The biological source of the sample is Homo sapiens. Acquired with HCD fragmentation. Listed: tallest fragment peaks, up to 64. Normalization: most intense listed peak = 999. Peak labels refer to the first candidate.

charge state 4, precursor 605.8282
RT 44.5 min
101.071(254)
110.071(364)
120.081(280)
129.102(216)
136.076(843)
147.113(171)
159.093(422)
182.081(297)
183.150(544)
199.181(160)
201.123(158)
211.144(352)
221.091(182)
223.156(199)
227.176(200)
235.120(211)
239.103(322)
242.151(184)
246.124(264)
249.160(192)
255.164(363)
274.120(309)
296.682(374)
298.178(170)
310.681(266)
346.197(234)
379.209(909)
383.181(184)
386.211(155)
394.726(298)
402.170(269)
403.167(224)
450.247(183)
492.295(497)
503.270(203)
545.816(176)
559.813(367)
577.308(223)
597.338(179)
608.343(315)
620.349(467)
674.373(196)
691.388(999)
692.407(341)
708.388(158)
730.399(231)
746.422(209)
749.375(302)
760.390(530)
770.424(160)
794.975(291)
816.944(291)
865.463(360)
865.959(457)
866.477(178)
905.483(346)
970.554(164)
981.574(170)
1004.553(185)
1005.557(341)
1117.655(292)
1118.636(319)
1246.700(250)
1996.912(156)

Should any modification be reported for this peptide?
No, nothing to report.

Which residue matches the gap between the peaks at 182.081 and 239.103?
Spacing 57.022 -> glycine (G), residue mass 57.021.

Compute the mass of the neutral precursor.
The neutral mass is 2419.284 Da, from (m/z − 1.00728) × 4.

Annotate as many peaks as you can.
y1 +Y (182.08), y2 +G (239.10), y3 +Y (402.17), y6 +PHI (749.38), y12++ (760.39), y13++ +L (816.94), y14++ +P (865.46), y14+++ (577.31), b2 +LQ (242.15), b3 +H (379.21), b4 +I (492.30), b5 +Q (620.35), b5++ (310.68), b6 +A (691.39), b6++ (346.20), b7++ +P (394.73), y2-H2O (221.09), b6-NH3 (674.37), b7-H2O (770.42), b7-NH3++ (386.21), b9-H2O (970.55), int PL-CO (183.15), int LS (201.12), int PL (211.14), int PH (235.12), int SW-CO (246.12), int SW (274.12), int PLS (298.18), int HIQA (450.25), Q immonium (101.07), H immonium (110.07), Y immonium (136.08), W immonium (159.09), y14++ isotope (865.96)

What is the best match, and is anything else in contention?
LQHIQAPLSWELVRPHIYGY
Assignment confidence: 99%

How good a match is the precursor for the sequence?
Error +1.5 ppm vs. calculated m/z 605.8273.